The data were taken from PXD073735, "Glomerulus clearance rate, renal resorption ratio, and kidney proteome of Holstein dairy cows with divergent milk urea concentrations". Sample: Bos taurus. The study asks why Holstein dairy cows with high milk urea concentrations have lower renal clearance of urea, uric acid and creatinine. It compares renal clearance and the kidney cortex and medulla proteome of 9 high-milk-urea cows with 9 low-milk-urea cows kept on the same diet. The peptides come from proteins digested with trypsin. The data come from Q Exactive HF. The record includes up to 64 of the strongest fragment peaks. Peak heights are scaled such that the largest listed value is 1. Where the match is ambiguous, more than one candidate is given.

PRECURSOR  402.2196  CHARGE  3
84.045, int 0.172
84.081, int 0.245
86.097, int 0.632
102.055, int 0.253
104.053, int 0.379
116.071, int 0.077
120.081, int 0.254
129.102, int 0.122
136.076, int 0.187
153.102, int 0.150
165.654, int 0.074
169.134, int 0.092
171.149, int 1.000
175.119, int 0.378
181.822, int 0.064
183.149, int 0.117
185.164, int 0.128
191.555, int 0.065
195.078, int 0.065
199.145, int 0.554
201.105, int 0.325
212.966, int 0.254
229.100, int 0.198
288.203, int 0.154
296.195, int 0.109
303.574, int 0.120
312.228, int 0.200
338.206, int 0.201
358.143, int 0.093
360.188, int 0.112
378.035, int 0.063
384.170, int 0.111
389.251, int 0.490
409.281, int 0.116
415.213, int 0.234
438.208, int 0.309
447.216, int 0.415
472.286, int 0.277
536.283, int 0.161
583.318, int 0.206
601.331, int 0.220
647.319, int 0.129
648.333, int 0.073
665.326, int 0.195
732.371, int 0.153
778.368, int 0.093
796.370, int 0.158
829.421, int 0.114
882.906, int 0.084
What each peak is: 84.045 E-H2O immonium, 86.097 L/I immonium, 102.055 E immonium, 104.053 M immonium, 171.149 a2, 175.119 y1, 199.145 b2, 201.105 int. PM-CO, 229.100 int. PM, 288.203 y2, 312.228 b3, 358.143 int. PME, 389.251 y3, 409.281 b4, 415.213 y7-CH4SO++, 438.208 y7-H2O++, 447.216 y7++, 472.286 y4-CH4SO, 536.283 y4, 601.331 y5-CH4SO, 647.319 y5-H2O, 665.326 y5, 732.371 y6-CH4SO, 796.370 y6, 829.421 y7-CH4SO
Call: VVLPMEM[Oxidation]TIR
Estimated confidence: near certain
Molecular formula: C52H93N13O15S2 | Calculated mass: 1203.6356 Da | Precursor error: +1.2 ppm | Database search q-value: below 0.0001 | Observed mass: 1203.637 Da